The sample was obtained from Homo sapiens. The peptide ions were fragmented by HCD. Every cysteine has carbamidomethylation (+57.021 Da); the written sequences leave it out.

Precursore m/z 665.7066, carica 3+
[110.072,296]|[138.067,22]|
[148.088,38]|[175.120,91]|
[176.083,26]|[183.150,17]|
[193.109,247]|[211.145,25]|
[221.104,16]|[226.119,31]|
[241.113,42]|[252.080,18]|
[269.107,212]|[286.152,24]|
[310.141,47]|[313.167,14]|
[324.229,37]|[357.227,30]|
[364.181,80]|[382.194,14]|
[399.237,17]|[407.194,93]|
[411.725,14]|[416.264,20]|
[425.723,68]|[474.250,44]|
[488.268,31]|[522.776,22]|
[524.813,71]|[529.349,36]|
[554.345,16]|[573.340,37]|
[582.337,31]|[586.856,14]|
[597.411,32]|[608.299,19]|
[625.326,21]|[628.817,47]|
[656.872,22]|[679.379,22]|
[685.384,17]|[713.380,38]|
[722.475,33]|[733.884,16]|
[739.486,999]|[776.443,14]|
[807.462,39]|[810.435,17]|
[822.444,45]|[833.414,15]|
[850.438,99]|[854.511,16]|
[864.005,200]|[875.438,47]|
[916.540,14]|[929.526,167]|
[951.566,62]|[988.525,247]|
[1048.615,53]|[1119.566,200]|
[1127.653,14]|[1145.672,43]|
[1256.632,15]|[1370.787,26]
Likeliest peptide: HMLSRPQPPPDPLLLQR
Probability correct: 99%
Modified residues: none; Elemental formula: C89H147N27O23S; Error: +4.8 ppm; Bond coverage: 12 of 16; From protein: Fermitin family homolog 3 (FERMT3, Q86UX7); Residues: 196-212; Precursor neutral mass: 1994.098 Da; Order not fixed by the main ion series: S4-R5, P6-Q7, P12-L13, L15-Q16
Ions assigned: imm H 110.072 | y1 175.120 | internal PL-CO 183.150 | internal PL 211.145 | internal PQ 226.119 | a2 241.113 | b2 269.107 | y2-NH3 286.152 | internal PPD 310.141 | b5^2 313.167 | internal PLL 324.229 | internal LSR 357.227 | b3-H2O 364.181 | b3 382.194 | y3-NH3 399.237 | internal PPPD 407.194 | y3 416.264 | b7^2 425.723 | b8^2 474.250 | internal MLSR 488.268 | b9^2 522.776 | y9^2 524.813 | y4 529.349 | y10^2 573.340 | b5-NH3 608.299 | b5 625.326 | b11^2 628.817 | b13^2 733.884 | y6 739.486 | y14^2 807.462 | a7 822.444 | b7-NH3 833.414 | b7 850.438 | y7 854.511 | y15^2 864.005 | y16^2 929.526 | y8 951.566 | y9 1048.615 | y10-H2O 1127.653 | y10 1145.672 | b11 1256.632 | y12 1370.787